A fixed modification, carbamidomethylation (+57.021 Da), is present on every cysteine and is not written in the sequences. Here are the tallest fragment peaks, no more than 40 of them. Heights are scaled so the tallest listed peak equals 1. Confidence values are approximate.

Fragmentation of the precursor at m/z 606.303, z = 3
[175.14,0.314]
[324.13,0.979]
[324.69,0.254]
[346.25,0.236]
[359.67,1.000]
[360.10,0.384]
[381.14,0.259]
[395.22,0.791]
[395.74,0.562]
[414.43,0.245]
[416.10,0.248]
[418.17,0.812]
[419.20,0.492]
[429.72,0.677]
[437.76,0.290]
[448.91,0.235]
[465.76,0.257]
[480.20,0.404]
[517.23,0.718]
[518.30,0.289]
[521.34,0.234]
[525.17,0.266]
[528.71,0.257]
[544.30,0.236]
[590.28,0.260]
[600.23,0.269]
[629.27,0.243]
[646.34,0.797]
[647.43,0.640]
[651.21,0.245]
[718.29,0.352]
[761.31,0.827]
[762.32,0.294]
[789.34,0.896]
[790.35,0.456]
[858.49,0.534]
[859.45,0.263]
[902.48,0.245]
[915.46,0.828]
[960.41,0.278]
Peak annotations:
359.67	b7^2+
324.13	b6^2+ or y6^2+
789.34	b8
915.46	y9
761.31	y7
418.17	y4
646.34	y6
395.22	b8^2+
517.23	y5
429.72	y8^2+
858.49	y8 or y17^2+
790.35	b8 isotope
480.20	b10^2+
718.29	b7
175.14	y1
762.32	y7 isotope
518.30	y5 isotope
590.28	b5
381.14	y7^2+
528.71	b11^2+
651.21	b13^2+
902.48	b9
629.27	b6-H2O or y6-NH3
Peptide call: THDVHGAALGPDEVAATR, very high
Modifications: none; Calculated mass: 1815.8864 Da; Protein's organism: Trichodesmium erythraeum; Measured neutral mass: 1815.887 Da; Cleavage: one end was not made by the enzyme

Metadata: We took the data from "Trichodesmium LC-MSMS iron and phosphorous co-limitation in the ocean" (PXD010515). The sample originates from Trichodesmium erythraeum IMS101. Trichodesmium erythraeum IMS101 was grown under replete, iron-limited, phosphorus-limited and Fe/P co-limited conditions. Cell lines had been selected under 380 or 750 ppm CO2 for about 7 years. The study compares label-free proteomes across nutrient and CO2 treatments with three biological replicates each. The sample: strain: IMS101. Cleaved with trypsin. Acquired on Orbitrap Fusion. Fragment m/z values are accurate only to about 0.5.